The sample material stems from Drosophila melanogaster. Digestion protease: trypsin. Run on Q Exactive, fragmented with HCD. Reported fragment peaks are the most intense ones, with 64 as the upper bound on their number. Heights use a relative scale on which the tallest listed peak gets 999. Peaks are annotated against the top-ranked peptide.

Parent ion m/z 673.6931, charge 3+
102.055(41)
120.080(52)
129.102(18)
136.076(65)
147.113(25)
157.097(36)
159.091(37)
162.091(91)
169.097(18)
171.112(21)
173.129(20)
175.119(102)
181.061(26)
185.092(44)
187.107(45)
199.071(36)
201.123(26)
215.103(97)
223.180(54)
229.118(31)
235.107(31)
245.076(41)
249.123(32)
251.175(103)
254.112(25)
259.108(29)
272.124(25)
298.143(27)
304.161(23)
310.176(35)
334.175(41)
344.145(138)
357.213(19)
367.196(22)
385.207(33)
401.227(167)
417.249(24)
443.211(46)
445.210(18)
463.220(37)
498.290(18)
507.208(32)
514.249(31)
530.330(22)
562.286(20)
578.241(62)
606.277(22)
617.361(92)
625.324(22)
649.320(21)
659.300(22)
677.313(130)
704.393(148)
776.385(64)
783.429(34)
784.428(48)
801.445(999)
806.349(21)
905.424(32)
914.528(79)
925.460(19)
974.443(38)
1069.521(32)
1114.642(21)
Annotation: 175.119 -> y1 +R, 304.161 -> y2 +E, 417.249 -> y3 +L, 530.330 -> y4 +L, 617.361 -> y5 +S, 704.393 -> y6 +S, 801.445 -> y7 +P, 401.227 -> y7^2, 914.528 -> y8 +I, 1114.642 -> y10 +SL, 215.103 -> b2 +VD, 344.145 -> b3 +E, 443.211 -> b4 +V, 606.277 -> b5 +Y, 677.313 -> b6 +A, 776.385 -> b7 +V, 905.424 -> b8 +E, 783.429 -> y7-H2O, 659.300 -> b6-H2O, 974.443 -> b9-H2O, 187.107 -> a2, 649.320 -> a6, 157.097 -> int. PS-CO, 171.112 -> int. AV, 173.129 -> int. SL-CO, 185.092 -> int. PS, 201.123 -> int. SL, 229.118 -> int. EV, 235.107 -> int. YA, 245.076 -> int. DE, 254.112 -> int. PSS-H2O, 272.124 -> int. PSS, 334.175 -> int. VYA, 385.207 -> int. IPSS, 463.220 -> int. EVYA, 498.290 -> int. PSSLL, 507.208 -> int. DEVY, 102.055 -> imm E, 136.076 -> imm Y
Top hit: VDEVYAVESLIPSSLLER, 99%
PTMs: none
Molecular formula: C90H147N21O31
Share of listed intensity explained: 77%
Bond coverage: 15 of 17
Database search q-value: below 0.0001
From protein: LD14127p (Polr1E, Q9VE94)
Location: 192-209
Neutral mass: 2018.057 Da
Stretches of unproven order: V1-D2, S9-L10